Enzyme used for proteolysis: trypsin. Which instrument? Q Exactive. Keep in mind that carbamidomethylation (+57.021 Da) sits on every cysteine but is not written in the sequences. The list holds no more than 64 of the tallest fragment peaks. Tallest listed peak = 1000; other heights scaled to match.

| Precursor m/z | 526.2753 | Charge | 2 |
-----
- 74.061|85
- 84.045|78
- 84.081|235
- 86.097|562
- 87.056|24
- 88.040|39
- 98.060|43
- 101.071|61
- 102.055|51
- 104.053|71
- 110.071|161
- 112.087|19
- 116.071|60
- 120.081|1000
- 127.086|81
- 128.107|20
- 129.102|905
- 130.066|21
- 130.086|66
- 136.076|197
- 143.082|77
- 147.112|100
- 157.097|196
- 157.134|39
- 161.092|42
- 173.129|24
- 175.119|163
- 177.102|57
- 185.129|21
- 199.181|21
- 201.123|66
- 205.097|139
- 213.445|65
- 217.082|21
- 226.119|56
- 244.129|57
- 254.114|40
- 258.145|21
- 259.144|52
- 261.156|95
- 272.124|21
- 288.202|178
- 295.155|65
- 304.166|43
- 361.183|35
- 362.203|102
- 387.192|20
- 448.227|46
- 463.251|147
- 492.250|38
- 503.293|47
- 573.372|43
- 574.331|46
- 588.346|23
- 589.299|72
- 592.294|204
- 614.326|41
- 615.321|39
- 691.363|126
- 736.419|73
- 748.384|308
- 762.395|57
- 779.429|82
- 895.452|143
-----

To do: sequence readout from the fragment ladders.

The precursor appears at m/z 526.2753 with charge 2+; its neutral mass is 1050.536 Da.

y series | from C-terminus | start H2O + H+ (19.018):
y1 147.112: +128.094 = K
y2 261.156: +114.044 = N
y3 362.203: +101.047 = T
y4 463.251: +101.048 = T
y5 592.294: +129.043 = E
y6 691.363: +99.069 = V
y7 748.384: +57.021 = G
y8 895.452: +147.068 = F
Remaining mass between the last y ion and MH+: 156.09 = maybe R, or G + V; order not shown

Beginning at a proton (1.007), read the b ions from the N-terminus:
b? 157.097: +156.090 = maybe R, or G + V; order not shown
b? 304.166: +147.069 = F
b? 361.183: +57.017 = G
b? 589.299: +228.116 = maybe D + L/I, or E + V; order not shown

These singly charged ions give only part of the sequence: <gap 156.090>FGVETTNK.

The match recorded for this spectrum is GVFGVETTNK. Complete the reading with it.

156.090: GV, 156.090 by calculation
The whole peptide comes to 1050.535 Da, against 1050.536 measured.

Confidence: very strong
Annotation:
74.061	imm T
84.045	imm E-H2O
84.081	imm K-NH3
87.056	imm N
102.055	imm E
120.081	imm F
129.102	a2+
130.086	y1-NH3+
147.112	y1+
157.097	b2+
177.102	internal-FG-CO
205.097	internal-FG
244.129	y2-NH3+
261.156	y2+
304.166	b3+
361.183	b4+
362.203	y3+
448.227	y8++
463.251	y4+
589.299	b6+
592.294	y5+
691.363	y6+
748.384	y7+
895.452	y8+